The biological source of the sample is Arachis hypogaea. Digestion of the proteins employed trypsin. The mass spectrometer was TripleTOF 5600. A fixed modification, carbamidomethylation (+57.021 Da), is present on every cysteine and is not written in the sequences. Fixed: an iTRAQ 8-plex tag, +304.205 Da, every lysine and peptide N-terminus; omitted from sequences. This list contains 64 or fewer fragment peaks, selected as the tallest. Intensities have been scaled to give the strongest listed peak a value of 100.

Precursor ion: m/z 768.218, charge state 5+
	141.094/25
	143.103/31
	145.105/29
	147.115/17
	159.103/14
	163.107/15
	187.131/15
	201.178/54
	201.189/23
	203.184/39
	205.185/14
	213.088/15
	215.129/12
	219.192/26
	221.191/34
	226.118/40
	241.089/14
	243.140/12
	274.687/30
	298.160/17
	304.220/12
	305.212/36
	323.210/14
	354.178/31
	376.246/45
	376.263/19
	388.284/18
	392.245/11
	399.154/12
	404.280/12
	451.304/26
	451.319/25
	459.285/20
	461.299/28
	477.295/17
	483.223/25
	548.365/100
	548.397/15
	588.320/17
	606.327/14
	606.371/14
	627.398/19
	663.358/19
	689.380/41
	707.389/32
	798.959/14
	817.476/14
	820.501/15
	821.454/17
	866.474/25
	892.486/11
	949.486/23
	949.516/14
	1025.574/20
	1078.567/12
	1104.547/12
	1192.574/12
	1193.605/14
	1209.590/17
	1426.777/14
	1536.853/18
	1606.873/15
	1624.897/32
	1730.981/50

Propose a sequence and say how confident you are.
1) ATETLEENKPQQEPPKPDADSAPK - 99%

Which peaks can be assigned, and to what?
y2 548.37; y11 1730.98; b1 376.25; b4-H2O 689.38; tag ion 305.21; b4 707.39; b9 1624.90; internal PQQ 354.18; y2++ 274.69; y1 451.32; b2-H2O 459.29; y13+++ 663.36; y5 821.45; b3-H2O 588.32; b2 477.30; b9-H2O 1606.87; b6 949.52; y10++ 817.48; b7 1078.57